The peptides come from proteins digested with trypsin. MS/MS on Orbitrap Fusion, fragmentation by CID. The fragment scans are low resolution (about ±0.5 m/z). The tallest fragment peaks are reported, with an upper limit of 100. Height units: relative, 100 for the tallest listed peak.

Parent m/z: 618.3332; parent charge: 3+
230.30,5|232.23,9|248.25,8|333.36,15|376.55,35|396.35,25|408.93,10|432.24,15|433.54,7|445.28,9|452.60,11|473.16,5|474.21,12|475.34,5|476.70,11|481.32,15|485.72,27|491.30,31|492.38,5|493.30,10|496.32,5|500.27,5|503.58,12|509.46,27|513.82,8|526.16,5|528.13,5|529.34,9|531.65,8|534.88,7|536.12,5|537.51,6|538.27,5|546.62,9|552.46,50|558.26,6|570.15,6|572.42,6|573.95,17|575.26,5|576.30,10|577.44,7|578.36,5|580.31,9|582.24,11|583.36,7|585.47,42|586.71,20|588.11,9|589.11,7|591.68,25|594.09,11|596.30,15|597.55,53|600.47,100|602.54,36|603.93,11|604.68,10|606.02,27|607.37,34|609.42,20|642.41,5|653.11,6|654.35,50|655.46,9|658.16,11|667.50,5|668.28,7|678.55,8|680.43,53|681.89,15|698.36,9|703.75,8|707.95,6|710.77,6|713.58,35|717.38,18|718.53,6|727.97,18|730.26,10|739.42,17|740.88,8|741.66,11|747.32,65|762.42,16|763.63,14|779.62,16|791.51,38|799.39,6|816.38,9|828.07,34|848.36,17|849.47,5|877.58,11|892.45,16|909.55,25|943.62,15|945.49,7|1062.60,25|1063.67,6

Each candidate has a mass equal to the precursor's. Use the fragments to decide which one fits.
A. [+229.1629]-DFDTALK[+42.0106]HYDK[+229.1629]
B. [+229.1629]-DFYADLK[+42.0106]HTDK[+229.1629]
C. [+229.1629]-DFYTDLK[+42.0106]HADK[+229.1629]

A

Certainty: 0.99
Ion assignments:
- 491.30: y2
- 654.35: y3
- 791.51: y4
- 396.35: y4²⁺
- 481.32: y5²⁺
- 607.37: b3
- 892.45: b6
- 1062.60: b7
- 600.47: b8²⁺
- 739.42: b10²⁺
- 680.43: a4
- 655.46: y3+i
- 1063.67: b7+i